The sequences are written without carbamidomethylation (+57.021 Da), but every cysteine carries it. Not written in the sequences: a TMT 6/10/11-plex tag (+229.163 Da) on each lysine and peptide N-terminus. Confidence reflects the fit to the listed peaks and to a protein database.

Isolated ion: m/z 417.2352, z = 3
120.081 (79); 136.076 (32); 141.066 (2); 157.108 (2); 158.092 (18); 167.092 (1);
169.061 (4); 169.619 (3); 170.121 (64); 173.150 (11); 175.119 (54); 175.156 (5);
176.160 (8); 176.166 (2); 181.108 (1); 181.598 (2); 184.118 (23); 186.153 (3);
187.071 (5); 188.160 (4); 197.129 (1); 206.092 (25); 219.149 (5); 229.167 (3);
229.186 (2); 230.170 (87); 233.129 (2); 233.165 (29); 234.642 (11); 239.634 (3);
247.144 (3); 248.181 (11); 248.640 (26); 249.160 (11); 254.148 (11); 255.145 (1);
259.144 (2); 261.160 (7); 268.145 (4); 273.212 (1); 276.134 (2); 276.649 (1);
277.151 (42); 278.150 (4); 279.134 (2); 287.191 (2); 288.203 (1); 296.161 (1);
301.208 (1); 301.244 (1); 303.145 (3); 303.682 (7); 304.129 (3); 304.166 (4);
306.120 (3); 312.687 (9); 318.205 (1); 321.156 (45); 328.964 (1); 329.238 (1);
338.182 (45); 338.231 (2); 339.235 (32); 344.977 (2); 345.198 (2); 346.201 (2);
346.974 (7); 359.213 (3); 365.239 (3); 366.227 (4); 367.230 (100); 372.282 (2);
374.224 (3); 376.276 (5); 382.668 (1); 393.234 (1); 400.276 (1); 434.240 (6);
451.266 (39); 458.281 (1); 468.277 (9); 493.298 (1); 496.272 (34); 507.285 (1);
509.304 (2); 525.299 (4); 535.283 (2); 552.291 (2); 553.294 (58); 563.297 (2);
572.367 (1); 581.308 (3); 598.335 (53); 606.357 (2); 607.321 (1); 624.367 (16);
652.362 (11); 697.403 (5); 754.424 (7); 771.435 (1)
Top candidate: HEGVFIYR
Chance of being right: 0.99
PTMs: only the fixed ones | Precursor mass error: +1.6 ppm | Share of listed intensity explained: 76% | Backbone bonds with an ion: 7 of 7
Peak identities:
  120.081 immonium F
  136.076 immonium Y
  157.108 y1-H2O+
  158.092 y1-NH3+
  169.061 int. EG-H2O
  175.119 y1+
  184.118 b1++
  187.071 int. EG
  219.149 int. VF-CO
  230.170 whole tag
  233.165 int. FI-CO
  239.634 b2-H2O++
  247.144 int. VF
  248.640 b2++
  261.160 int. FI
  268.145 b3-H2O++
  277.151 b3++
  304.166 int. GVF
  321.156 y2-NH3+
  338.182 y2+
  339.235 a1+
  367.230 b1+
  434.240 y3-NH3+
  451.266 y3+
  468.277 a2+
  496.272 b2+
  525.299 a3+
  535.283 b3-H2O+
  553.294 b3+
  581.308 y4-NH3+
  598.335 y4+
  624.367 a4+
  652.362 b4+
  697.403 y5+
  754.424 y6+

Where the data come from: The sample was obtained from Rattus norvegicus. The sample: material: whole brain. The protease used was trypsin. Acquisition: HCD on Orbitrap Fusion.